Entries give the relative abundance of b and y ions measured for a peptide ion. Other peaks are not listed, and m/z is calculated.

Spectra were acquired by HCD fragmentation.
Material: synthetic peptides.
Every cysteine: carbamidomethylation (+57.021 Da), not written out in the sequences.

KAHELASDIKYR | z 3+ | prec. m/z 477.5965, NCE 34
175.119  38 (y1);
200.139  100 (b2);
337.198  5 (b3);
338.182  7 (y2);
466.241  24 (b4);
547.304  19 (b10++);
579.325  19 (b5);
694.388  12 (y5);
781.420  13 (y6)

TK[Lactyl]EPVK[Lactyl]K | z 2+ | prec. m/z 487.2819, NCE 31
147.113  37 (y1);
302.171  49 (b2);
347.229  40 (y2);
414.229  4 (b6++);
431.214  26 (b3);
436.758  100 (y6++);
446.297  6 (y3);
528.266  1 (b4);
543.350  67 (y4);
627.335  18 (b5);
672.393  48 (y5);
827.451  4 (b6);
872.509  18 (y6)

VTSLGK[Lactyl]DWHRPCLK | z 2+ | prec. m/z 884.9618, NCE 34
147.113  20 (y1);
201.123  79 (b2);
260.197  25 (y2);
288.155  30 (b3);
401.239  7 (b4);
458.261  17 (b5);
480.245  19 (b8++);
658.377  8 (b6);
684.846  35 (y10++);
773.404  26 (b7);
959.483  10 (b8);
1096.542  23 (b9);
1252.643  100 (b10);
1368.684  70 (y10)

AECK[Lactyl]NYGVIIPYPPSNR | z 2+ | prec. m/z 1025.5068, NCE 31
175.119  25 (y1);
201.087  3 (b2);
289.162  7 (y2);
376.194  1 (y3);
473.247  7 (y4);
497.719  1 (b8++);
570.299  71 (y5);
733.363  4 (y6);
830.416  100 (y7);
881.429  2 (b15++);
895.361  13 (b7);
943.500  24 (y8);
994.430  7 (b8);
1056.584  34 (y9);
1107.514  1 (b9);
1155.652  4 (y10);
1212.674  27 (y11);
1375.737  11 (y12);
1489.780  8 (y13)

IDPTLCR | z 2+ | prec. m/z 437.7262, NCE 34
175.119  21 (y1);
229.118  15 (b2);
275.144  1 (y4++);
323.671  39 (y5++);
326.171  1 (b3);
335.150  11 (y2);
381.184  1 (y6++);
427.219  1 (b4);
448.234  37 (y3);
549.281  79 (y4);
646.334  100 (y5);
761.361  9 (y6)